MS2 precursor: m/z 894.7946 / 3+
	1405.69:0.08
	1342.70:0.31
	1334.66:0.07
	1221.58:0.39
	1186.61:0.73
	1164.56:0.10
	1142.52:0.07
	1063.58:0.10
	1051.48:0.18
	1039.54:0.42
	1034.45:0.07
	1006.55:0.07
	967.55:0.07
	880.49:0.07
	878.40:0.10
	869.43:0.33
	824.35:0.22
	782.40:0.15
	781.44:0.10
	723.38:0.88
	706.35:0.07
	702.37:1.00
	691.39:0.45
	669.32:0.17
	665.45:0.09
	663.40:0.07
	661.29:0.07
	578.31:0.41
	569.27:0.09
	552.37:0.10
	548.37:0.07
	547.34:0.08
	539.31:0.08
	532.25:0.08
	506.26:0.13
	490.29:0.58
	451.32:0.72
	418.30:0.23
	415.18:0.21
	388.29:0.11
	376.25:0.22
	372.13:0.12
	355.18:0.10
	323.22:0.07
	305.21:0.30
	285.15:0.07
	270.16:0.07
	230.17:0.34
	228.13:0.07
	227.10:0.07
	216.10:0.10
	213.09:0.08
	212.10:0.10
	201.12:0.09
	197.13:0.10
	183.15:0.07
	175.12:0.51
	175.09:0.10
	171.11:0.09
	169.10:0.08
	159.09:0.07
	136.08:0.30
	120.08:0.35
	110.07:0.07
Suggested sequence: [TMTpro]-GSELW[Oxidation]LGVDALGLNIYEQNDR [likely, 75%]
Measured neutral mass: 2681.362 Da
Labelled peaks:
136.08 → Imm-Y
159.09 → Imm-W
175.12 → y1
285.15 → internal GLN
305.21 → whole tag
532.25 → y4
578.31 → b3
661.29 → y5
663.40 → a4
691.39 → b4
824.35 → y6
1006.55 → b6
1034.45 → y8-17
1051.48 → y8
1063.58 → b7
1164.56 → y9
1221.58 → y10
1334.66 → y11
1405.69 → y12

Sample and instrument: Organism: Mus musculus. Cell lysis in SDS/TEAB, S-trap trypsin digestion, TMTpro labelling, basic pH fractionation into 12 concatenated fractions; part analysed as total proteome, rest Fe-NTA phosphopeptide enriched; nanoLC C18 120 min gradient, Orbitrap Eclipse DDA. Conditions of this sample: material: chondrocytes; extract: total protein (unenriched); fraction: 04. The peptides come from proteins digested with trypsin.